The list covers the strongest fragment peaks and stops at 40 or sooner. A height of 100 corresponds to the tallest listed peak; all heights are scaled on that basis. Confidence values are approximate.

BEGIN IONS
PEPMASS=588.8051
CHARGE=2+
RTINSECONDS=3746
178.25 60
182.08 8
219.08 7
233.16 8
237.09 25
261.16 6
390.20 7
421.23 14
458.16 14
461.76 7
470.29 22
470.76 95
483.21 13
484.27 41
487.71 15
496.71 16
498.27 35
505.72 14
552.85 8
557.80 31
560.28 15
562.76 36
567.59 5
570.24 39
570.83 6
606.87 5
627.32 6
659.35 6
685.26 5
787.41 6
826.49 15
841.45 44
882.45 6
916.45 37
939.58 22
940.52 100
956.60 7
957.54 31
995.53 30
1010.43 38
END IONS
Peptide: FLEQVHQLY
P(correct): 99%
Molecular formula: C56H81N13O15
Explained intensity: 18%
Cleavages seen: 6 of 8
Protein match: Signal transducer and activator of transcription 1-alpha/beta (STAT1, P42224)
Position in protein: 14-22
Measured neutral mass: 1175.596 Da
Residues whose order the peaks leave open: F1-L2, H6-Q7
Matched peaks:
182.08	y1
233.16	a2
261.16	b2
390.20	b3
498.27	b8++
560.28	y4
659.35	y5
787.41	y6
882.45	b7
916.45	y7
995.53	b8

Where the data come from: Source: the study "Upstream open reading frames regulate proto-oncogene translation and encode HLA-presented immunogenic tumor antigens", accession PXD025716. The sample was sourced from Homo sapiens. The peptides were analyzed without enzymatic digestion. Fragmentation mode: CID.